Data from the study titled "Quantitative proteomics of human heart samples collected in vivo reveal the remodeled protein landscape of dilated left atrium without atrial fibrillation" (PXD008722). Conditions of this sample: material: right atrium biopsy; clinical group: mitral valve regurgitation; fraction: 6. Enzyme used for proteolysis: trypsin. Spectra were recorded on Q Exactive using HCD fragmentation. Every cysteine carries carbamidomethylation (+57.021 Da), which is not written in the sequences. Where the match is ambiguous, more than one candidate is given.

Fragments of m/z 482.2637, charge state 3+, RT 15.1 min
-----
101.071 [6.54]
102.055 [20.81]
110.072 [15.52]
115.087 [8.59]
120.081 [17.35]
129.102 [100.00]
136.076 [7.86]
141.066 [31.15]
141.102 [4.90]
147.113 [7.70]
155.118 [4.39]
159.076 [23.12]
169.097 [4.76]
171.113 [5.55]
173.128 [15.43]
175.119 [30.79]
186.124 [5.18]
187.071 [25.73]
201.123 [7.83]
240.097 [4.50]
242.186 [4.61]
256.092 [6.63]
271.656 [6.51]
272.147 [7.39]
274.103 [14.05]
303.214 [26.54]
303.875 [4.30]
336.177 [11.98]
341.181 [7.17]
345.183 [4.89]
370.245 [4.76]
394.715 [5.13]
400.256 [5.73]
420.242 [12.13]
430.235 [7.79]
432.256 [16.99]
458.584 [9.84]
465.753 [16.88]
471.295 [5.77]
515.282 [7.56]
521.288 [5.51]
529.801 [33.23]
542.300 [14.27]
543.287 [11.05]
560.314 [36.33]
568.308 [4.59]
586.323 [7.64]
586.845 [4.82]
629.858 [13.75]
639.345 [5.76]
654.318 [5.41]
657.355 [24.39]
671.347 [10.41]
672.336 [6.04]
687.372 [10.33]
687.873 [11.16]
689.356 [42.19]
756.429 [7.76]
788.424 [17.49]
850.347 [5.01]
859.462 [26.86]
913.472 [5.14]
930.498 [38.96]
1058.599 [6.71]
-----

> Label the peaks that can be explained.
175.119 -> y1+ | 303.214 -> y2+ | 432.256 -> y3+ | 560.314 -> y4+ | 689.356 -> y5+ | 345.183 -> y5++ | 788.424 -> y6+ | 394.715 -> y6++ | 859.462 -> y7+ | 430.235 -> y7++ | 930.498 -> y8+ | 465.753 -> y8++ | 1058.599 -> y9+ | 529.801 -> y9++ | 629.858 -> y11++ | 420.242 -> y11+++ | 687.372 -> y12++ | 458.584 -> y12+++ | 187.071 -> b2+ | 274.103 -> b3+ | 515.282 -> b5+ | 586.323 -> b6+ | 657.355 -> b7+ | 756.429 -> b8+ | 542.300 -> y4-H2O+ | 543.287 -> y4-NH3+ | 271.656 -> y4-H2O++ | 272.147 -> y4-NH3++ | 671.347 -> y5-H2O+ | 672.336 -> y5-NH3+ | 336.177 -> y5-H2O++ | 913.472 -> y8-NH3+ | 521.288 -> y9-NH3++ | 256.092 -> b3-H2O+ | 568.308 -> b6-H2O+ | 639.345 -> b7-H2O+ | 159.076 -> a2+ | 171.113 -> int. AV | 173.128 -> int. SL-CO | 201.123 -> int. SL | 242.186 -> int. LK | 370.245 -> int. KAAV | 400.256 -> int. SLKA | 101.071 -> imm. Q | 102.055 -> imm. E | 687.873 -> y12++ isotope

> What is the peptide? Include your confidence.
ADSLKAAVEQEKR (prob. 99%)